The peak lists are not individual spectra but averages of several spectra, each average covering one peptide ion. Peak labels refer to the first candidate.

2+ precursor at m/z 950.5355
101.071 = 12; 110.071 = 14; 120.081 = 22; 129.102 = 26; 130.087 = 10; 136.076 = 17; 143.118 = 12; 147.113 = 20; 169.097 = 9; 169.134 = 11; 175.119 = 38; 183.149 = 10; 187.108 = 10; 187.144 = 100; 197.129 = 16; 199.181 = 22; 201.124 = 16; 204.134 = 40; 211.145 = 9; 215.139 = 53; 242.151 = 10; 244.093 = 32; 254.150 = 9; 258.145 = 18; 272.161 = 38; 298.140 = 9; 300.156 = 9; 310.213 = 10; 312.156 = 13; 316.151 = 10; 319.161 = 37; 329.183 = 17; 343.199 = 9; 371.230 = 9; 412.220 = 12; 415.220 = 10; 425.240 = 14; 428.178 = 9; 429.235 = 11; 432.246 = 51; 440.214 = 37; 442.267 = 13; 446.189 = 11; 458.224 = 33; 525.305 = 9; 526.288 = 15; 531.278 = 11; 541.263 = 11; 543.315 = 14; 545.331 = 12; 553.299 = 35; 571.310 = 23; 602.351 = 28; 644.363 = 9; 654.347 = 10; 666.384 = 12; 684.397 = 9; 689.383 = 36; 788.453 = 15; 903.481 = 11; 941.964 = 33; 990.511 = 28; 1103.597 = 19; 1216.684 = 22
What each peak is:
ion	m/z
y1-H2O	129.102
y1-NH3	130.087
y1	147.113
y2-NH3	187.108
a2	187.144
b2-H2O	197.129
internal LS	201.124
y2	204.134
b2	215.139
internal LGA	242.151
internal GAD	244.093
b3-H2O	254.150
internal SGI	258.145
b3	272.161
internal LSD-H2O	298.140
internal ADL	300.156
internal LSD	316.151
y3	319.161
b4	343.199
internal SGIL	371.230
y4-NH3	415.220
internal LLSD	429.235
y4	432.246
b5-H2O	440.214
b5	458.224
a6	543.315
y5	545.331
b6-H2O	553.299
b6	571.310
y6	602.351
b7-H2O	666.384
b7	684.397
y7	689.383
y8	788.453
y9	903.481
y10	990.511
y11	1103.597
y12	1216.684
Proposed peptides:
#1 TLGADLILLSDVSGILDGK	confident
Modifications: none
Chemical formula: C84H146N20O29
Bonds covered: 17 of 18
Protein: Acetylglutamate kinase (argB, P0A6C8)
Location: 171-189
Organism: Escherichia coli

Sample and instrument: Organism of origin: Escherichia coli. MS2 fragmentation method: HCD.